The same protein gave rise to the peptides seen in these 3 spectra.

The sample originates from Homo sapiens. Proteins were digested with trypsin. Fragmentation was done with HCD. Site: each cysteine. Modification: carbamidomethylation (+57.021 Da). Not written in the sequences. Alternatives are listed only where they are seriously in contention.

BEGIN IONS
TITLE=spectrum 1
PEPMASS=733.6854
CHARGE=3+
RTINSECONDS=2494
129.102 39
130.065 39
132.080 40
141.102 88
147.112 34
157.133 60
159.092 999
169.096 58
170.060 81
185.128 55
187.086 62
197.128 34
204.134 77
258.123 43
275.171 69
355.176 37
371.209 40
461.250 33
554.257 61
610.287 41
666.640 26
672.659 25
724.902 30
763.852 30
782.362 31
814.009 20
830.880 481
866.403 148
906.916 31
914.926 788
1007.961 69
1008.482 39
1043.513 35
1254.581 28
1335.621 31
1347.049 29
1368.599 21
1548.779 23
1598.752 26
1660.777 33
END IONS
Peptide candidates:
  LAWPAPVEWREECNWAGK, confident
Assigned peaks: 147.112 = y1, 204.134 = y2, 275.171 = y3, 461.250 = y4, 782.362 = y12^2, 1660.777 = y13, 830.880 = y13^2, 866.403 = y14^2, 914.926 = y15^2, 610.287 = y15^3, 1007.961 = y16^2, 185.128 = b2, 371.209 = b3, 129.102 = y1-H2O, 157.133 = a2, 141.102 = int PA-CO, 169.096 = int PA, 197.128 = int PV, 258.123 = int AW, 355.176 = int AWP, 159.092 = Imm-W

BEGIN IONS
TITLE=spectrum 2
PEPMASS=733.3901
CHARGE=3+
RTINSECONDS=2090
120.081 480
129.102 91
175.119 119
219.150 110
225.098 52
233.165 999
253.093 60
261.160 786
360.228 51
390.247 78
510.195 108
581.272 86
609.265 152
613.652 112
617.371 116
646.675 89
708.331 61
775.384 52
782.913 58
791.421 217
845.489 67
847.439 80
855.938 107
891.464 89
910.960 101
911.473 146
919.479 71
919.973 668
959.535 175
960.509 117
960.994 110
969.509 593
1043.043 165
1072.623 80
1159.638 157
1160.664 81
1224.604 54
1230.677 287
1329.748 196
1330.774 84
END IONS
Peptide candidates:
  LFVGAEN[Deamidated]HVASLNLDNISKR, confident
Assigned peaks: 175.119 = y1, 390.247 = y3, 617.371 = y5, 845.489 = y7, 959.535 = y8, 1072.623 = y9, 1159.638 = y10, 1230.677 = y11, 1329.748 = y12, 791.421 = y14^2, 855.938 = y15^2, 891.464 = y16^2, 919.973 = y17^2, 613.652 = y17^3, 969.509 = y18^2, 646.675 = y18^3, 1043.043 = y19^2, 261.160 = b2, 360.228 = b3, 782.913 = y14-NH3^2, 847.439 = y15-NH3^2, 910.960 = y17-H2O^2, 911.473 = y17-NH3^2, 960.509 = y18-H2O^2, 960.994 = y18-NH3^2, 233.165 = a2, 225.098 = int N[Deamidated]H-CO, 253.093 = int N[Deamidated]H, 120.081 = Imm-F

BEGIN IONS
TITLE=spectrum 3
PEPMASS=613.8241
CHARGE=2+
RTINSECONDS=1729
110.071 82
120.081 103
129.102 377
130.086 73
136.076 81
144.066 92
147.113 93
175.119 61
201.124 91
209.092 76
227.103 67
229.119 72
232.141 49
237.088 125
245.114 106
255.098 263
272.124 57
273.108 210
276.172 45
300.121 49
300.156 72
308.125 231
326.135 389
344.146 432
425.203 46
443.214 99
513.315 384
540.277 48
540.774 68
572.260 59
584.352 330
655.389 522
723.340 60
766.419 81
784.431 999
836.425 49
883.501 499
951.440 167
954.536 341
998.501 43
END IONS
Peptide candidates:
  [Acetyl]-ETAVEAAPALGR, confident
Assigned peaks: 175.119 = y1, 232.141 = y2, 513.315 = y5, 584.352 = y6, 655.389 = y7, 784.431 = y8, 883.501 = y9, 954.536 = y10, 273.108 = b2, 344.146 = b3, 443.214 = b4, 572.260 = b5, 766.419 = y8-H2O, 255.098 = b2-H2O, 326.135 = b3-H2O, 425.203 = b4-H2O, 144.066 = a1, 245.114 = a2, 201.124 = int VE-CO, 229.119 = int VE, 272.124 = int EAA, 300.156 = int AVE

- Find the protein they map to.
  Semaphorin-3B (SEMA3B, Q13214).

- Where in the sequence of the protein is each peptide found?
  LFVGAENHVASLNLDNISKR (67-86), LAWPAPVEWREECNWAGK (90-107), ETAVEAAPALGR (248-259).

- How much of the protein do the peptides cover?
  In residues: 50 of 749, or 7%.